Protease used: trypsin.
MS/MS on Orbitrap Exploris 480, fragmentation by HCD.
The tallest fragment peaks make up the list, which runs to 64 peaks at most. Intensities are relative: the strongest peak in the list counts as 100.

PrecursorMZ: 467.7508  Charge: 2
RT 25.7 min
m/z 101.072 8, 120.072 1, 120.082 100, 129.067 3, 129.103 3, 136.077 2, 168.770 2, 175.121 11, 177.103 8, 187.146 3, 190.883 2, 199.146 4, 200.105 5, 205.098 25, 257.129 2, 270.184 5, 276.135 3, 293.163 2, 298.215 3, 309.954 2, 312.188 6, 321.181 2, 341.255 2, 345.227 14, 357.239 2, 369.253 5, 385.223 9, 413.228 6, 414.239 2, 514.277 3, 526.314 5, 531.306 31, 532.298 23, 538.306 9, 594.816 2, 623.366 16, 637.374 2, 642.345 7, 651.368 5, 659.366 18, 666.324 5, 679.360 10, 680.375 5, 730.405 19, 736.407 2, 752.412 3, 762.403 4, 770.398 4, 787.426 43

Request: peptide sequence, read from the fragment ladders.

Precursor m/z 467.7508, charge 2+, neutral mass 933.487 Da.

Starting from water plus a proton (19.018), the y series reads from the C-terminus:
y1 175.121: +156.103 = R
y3 345.227: +170.106 = a gap (could be A + V, or G + L/I, in either order)
y4 531.306: +186.079 = W
y5 659.366: +128.060 = Q
y6 730.405: +71.039 = A
y7 787.426: +57.021 = G
Subtracting the last y ion from MH+: 147.07 = F

b ladder as read from the N-terminus, with a proton (1.007) as the base:
b2 205.098: +204.091 = a gap (could be F + G, in either order)
b3 276.135: +71.037 = A

Partial sequence: FGAQW<170.106>R.

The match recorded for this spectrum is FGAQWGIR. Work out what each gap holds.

170.106 = GI (calculated 170.106)
Peptide mass: 933.482 Da (calculated).

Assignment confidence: 99%
Fragment matches: Imm-F at 120.08, y7 at 787.43, y4 at 531.31, b2 at 205.10, y6 at 730.41, y5 at 659.37, y3 at 345.23, y1 at 175.12, Imm-Q at 101.07, a2 at 177.10, y5-NH3 at 642.35, internal-AQ at 200.11, y7-NH3 at 770.40, internal-GA at 129.07, b3 at 276.14, y4-NH3 at 514.28
Probable second peptide in the scan: RLDFFTPLHTR/3 at m/z 468.26, with b3 at 385.22, y3 at 413.23, y4 at 526.31, y5 at 623.37, b5 at 679.36